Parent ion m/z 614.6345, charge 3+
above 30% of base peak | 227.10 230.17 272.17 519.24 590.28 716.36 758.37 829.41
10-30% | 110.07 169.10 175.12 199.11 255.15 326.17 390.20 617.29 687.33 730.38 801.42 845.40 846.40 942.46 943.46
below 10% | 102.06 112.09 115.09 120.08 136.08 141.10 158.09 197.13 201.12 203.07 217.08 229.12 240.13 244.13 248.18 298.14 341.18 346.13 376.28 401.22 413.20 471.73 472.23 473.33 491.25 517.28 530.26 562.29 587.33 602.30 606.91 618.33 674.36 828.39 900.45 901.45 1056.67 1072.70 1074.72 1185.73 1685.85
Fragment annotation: 175.12 -> y1, 272.17 -> y2, 401.22 -> y3, 530.26 -> y4, 617.29 -> y5, 716.36 -> y6, 845.40 -> y7, 942.46 -> y8, 471.73 -> y8²⁺, 390.20 -> b1, 519.24 -> b2, 590.28 -> b3, 687.33 -> b4, 758.37 -> b5, 829.41 -> b6, 900.45 -> b7, 158.09 -> y1-NH3, 255.15 -> y2-NH3, 491.25 -> a2, 562.29 -> a3, 730.38 -> a5, 801.42 -> a6, 141.10 -> AP-CO internal, 169.10 -> AP internal, 199.11 -> PE-CO internal, 201.12 -> EV-CO internal, 217.08 -> SE internal, 227.10 -> PE internal, 229.12 -> EV internal, 240.13 -> APA internal, 298.14 -> EAP internal, 326.17 -> PEV internal, 346.13 -> SEE internal, 413.20 -> PEVS internal, 102.06 -> E immonium, 112.09 -> R-NH3 immonium, 230.17 -> intact tag
Call: [+229.1629]-C[+57.0215]EAPAAAPEVSEEPR [99%]
Modified residues: a TMT 6/10/11-plex tag on the N-terminus and carbamidomethylation on C1 | Molecular formula: C74[13C]4H125N20[15N]O28S | Explained intensity: 81% | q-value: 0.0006 | Protein match: Neurogenic locus notch homolog protein 3 (NOTCH3, Q9UM47) | Precursor neutral mass: 1840.882 Da | Order not shown by the fragments: none

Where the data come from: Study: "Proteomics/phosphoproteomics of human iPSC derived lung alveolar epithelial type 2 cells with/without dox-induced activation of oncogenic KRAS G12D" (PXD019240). organism=Homo sapiens. Experimental condition: strain: iPSC line with NKX2-1 GFP and SFTPC tdTomato reporters; material: iPSC-derived alveolar epithelial type 2 cells; genotype: doxycycline-inducible KRAS G12D in AAVS1; extract: whole proteome; tmt mix: doxycycline vs vehicle. Enzymatic digestion was performed using trypsin. Measured on Q Exactive HF-X. Fragment m/z values are singly charged equivalents where a charge could be assigned, and as recorded otherwise.